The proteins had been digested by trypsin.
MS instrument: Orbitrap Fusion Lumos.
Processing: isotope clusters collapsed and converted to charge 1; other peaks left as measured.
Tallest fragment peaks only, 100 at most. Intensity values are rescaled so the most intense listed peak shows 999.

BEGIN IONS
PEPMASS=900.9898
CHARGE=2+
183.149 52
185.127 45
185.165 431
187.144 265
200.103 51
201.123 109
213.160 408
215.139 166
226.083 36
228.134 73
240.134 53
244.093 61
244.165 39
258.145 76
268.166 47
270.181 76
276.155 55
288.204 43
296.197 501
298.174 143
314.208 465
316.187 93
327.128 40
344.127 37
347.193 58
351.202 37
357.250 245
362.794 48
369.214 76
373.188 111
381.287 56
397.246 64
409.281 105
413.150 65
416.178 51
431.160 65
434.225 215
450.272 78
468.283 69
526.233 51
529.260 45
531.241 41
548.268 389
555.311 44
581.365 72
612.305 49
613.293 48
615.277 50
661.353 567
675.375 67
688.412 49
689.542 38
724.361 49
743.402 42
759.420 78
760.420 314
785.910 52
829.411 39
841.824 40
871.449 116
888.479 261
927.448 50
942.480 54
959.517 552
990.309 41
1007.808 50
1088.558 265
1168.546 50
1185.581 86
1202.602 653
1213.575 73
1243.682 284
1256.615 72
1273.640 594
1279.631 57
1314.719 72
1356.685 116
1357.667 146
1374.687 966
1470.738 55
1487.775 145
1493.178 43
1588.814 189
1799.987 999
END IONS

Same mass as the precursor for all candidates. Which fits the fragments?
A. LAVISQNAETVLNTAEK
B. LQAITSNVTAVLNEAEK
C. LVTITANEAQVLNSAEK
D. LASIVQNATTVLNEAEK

LVTITANEAQVLNSAEK, candidate C. Count of matched b and y ions: 4 for A, 2 for B, 16 for C and 3 for D.

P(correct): 99%
Marked peaks:
276.16 → y2
347.19 → y3
434.23 → y4
548.27 → y5
661.35 → y6
760.42 → y7
888.48 → y8
959.52 → y9
1088.56 → y10
1202.60 → y11
1273.64 → y12
1374.69 → y13
1487.78 → y14
1588.81 → y15
213.16 → b2
314.21 → b3
258.15 → y2-H2O
531.24 → y5-NH3
743.40 → y7-NH3
871.45 → y8-NH3
1185.58 → y11-NH3
1256.62 → y12-NH3
1356.69 → y13-H2O
1357.67 → y13-NH3
1470.74 → y14-NH3
785.91 → y15-H2O(2+)
296.20 → b3-H2O
409.28 → b4-H2O
581.37 → b6-H2O
185.17 → a2
187.14 → TI-CO internal
200.10 → AQ internal
201.12 → VT internal
215.14 → TI internal
226.08 → NE-H2O internal
228.13 → QV internal
244.09 → NE internal
298.17 → TIT-H2O internal
316.19 → TIT internal
416.18 → TANE internal